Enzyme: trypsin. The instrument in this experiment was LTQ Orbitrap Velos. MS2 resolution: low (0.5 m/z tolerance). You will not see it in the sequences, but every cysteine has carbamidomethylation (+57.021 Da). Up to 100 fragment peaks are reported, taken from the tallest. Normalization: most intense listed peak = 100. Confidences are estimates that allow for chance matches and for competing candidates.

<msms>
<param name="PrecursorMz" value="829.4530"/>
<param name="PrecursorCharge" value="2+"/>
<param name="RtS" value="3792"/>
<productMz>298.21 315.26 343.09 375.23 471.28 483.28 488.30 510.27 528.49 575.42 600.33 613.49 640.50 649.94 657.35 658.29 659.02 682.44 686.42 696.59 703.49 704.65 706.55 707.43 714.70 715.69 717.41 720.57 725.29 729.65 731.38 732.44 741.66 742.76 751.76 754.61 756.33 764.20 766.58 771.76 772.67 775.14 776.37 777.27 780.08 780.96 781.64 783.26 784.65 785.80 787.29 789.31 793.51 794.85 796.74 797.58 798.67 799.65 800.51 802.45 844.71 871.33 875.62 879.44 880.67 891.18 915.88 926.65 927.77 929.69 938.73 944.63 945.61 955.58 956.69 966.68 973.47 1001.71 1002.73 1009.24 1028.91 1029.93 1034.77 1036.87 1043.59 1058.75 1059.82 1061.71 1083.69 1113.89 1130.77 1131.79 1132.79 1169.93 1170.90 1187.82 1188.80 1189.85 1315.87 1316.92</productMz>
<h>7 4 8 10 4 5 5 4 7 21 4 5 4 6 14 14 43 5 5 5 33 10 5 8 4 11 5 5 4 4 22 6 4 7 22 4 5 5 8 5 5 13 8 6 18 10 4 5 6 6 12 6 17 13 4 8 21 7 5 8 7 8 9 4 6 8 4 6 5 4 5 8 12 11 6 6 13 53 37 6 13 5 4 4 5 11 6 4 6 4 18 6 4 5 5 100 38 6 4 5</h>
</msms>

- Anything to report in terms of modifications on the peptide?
  No reportable modification.

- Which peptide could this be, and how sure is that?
  VGWKGEGQIQSLSLR (very strong, 99%)

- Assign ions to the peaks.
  {"a3": 315.26, "y3": 375.23, "y4": 488.30, "b5-18": 510.27, "b5": 528.49, "y5": 575.42, "b6-17": 640.50, "b6": 657.35, "y6": 703.49, "y6 isotope": 704.65, "y13^2+": 751.76, "y14^2+": 780.08, "y7-18": 798.67, "y8-18": 926.65, "y8": 944.63, "b9": 955.58, "b9 isotope": 956.69, "y9": 1001.71, "y9 isotope": 1002.73, "b10": 1083.69, "y10": 1130.77, "y10 isotope": 1131.79, "y11": 1187.82, "y11 isotope": 1188.80, "y12": 1315.87}

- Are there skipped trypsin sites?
  The peptide has 1, after K4.

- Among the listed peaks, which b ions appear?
  b5, b6, b9 and b10.

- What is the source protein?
  Apolipoprotein B (APOB, A0A8V0XV56), residues 3625 to 3639.